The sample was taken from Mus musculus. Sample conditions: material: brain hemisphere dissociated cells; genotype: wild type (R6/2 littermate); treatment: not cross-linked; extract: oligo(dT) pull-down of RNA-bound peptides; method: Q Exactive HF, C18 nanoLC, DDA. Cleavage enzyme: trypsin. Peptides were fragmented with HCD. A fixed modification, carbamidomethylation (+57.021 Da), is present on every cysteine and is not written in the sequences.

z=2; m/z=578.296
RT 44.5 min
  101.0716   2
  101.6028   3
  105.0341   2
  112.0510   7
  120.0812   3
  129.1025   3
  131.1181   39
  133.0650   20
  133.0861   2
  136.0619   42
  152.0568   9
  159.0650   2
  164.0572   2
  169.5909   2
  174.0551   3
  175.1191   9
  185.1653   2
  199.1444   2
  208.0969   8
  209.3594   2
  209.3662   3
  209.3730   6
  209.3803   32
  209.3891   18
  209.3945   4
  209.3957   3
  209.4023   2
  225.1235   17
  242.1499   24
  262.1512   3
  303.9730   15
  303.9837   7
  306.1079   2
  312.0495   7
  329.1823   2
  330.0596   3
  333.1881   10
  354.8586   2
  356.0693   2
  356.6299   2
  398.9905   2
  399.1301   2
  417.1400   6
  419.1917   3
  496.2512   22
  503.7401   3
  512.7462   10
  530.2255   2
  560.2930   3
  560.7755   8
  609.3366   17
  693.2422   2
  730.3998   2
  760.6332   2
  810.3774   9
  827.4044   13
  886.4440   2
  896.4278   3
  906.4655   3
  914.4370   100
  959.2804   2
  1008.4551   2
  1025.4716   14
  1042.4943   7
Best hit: LQSW[Dioxidation]LYASR
Confidence: good
Calculated mass: 1154.5720 Da
Bonds covered: 8 of 8
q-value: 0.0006
From protein: NADH dehydrogenase [ubiquinone] 1 alpha subcomplex subunit 10, mitochondrial (Ndufa10, Q99LC3)
Residues: 131-139
Organism: Mus musculus
Measured neutral mass: 1154.577 Da
Peak labels: 101.0716: imm Q | 175.1191: y1 | 225.1235: b2-17 | 242.1499: b2 | 262.1512: y2 | 306.1079: int. SW[Dioxidation] | 329.1823: b3 | 333.1881: y3 | 419.1917: int. SW[Dioxidation]L | 496.2512: y4 | 512.7462: y8-18(2+) | 530.2255: b4-17 | 609.3366: y5 | 810.3774: y6-17 | 827.4044: y6 | 896.4278: y7-18 | 914.4370: y7 | 1025.4716: y8-17 | 1042.4943: y8